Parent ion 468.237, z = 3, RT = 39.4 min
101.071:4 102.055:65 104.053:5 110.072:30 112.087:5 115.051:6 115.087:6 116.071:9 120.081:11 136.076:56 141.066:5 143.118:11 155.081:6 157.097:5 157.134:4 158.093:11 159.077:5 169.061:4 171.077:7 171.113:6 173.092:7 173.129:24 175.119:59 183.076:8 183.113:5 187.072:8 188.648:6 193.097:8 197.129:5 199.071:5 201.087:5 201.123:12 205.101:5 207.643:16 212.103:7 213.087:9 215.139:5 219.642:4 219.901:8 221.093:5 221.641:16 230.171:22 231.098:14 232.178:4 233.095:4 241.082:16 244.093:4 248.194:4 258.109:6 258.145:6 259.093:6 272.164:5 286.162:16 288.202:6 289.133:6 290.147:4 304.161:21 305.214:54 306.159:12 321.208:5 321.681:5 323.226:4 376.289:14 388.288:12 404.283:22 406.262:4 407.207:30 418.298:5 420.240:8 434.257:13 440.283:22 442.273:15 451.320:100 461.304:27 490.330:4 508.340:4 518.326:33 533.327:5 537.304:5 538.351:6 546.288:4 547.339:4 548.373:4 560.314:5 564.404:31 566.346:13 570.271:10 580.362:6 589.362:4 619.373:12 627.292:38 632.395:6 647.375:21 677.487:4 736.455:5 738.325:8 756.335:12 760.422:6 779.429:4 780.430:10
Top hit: (tmtpro)-VGGEEGYTMR - almost certain
Mods: a TMTpro tag on the N-terminus; Formula: C53[13C]7H96N14[15N]2O20S; Theoretical neutral mass: 1401.6883 Da; Matched intensity: 41%; Cleavages seen: 9 of 9; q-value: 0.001; Order not fixed by the main ion series: none
Peak assignments: 175.119 (y1), 306.159 (y2), 407.207 (y3), 570.271 (y4), 627.292 (y5), 756.335 (y6), 404.283 (b1), 461.304 (b2), 518.326 (b3), 647.375 (b4), 158.093 (y1-NH3), 289.133 (y2-NH3), 738.325 (y6-H2O), 376.289 (a1), 490.330 (a3), 619.373 (a4), 244.093 (int. GGE), 102.055 (immonium E), 104.053 (immonium M), 112.087 (immonium R-NH3), 136.076 (immonium Y), 305.214 (intact tag)

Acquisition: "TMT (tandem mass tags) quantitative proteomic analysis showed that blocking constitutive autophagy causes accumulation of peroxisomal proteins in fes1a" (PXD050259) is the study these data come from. The biological material was derived from Arabidopsis thaliana. Experimental condition: material: seedlings; medium: MS solid medium. Proteolysis was carried out with trypsin. MS/MS on Q Exactive HF, fragmentation by HCD.